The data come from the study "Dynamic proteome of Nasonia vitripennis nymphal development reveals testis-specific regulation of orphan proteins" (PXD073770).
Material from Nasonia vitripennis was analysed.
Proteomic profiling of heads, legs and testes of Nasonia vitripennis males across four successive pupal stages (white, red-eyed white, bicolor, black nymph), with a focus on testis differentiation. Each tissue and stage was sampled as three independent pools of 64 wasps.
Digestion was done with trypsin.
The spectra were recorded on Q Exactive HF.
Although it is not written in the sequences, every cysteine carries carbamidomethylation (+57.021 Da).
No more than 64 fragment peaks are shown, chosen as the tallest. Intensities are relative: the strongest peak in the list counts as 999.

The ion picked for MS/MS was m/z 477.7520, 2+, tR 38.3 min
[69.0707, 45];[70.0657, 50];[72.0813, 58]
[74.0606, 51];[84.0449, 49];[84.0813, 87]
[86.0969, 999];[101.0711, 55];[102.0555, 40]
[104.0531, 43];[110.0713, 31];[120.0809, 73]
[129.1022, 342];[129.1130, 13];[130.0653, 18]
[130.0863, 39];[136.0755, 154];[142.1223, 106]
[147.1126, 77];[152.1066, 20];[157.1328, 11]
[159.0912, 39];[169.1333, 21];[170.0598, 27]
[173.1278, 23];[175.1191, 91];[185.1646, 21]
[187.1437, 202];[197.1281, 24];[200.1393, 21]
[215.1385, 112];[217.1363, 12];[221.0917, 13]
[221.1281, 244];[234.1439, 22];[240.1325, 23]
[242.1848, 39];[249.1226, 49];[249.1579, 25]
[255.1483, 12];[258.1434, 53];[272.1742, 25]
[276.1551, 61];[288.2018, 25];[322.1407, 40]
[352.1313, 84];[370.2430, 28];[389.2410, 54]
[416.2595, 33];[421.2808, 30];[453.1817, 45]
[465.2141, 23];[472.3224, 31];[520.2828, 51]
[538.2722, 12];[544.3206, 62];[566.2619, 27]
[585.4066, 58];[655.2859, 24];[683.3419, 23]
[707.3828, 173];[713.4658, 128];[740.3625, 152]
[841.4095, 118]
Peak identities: 147.1126 [y1] | 276.1551 [y2] | 389.2410 [y3] | 520.2828 [y4] | 683.3419 [y5] | 740.3625 [y6] | 841.4095 [y7] | 215.1385 [b2] | 566.2619 [b5] | 129.1022 [y1-H2O] | 130.0863 [y1-NH3] | 258.1434 [y2-H2O] | 197.1281 [b2-H2O] | 187.1437 [a2] | 538.2722 [a5] | 221.0917 [internal GY] | 322.1407 [internal TGY] | 352.1313 [internal GYM] | 453.1817 [internal TGYM] | 465.2141 [internal GYMI] | 74.0606 [T immonium] | 84.0449 [E-H2O immonium] | 84.0813 [K-NH3 immonium] | 86.0969 [L/I immonium] | 102.0555 [E immonium] | 104.0531 [M immonium] | 136.0755 [Y immonium]
Top hit: ITGYMIEK
Est. probability: 99%
Formula: C43H71N9O13S | Calculated mass: 953.4892 Da | Bonds covered: 7 of 7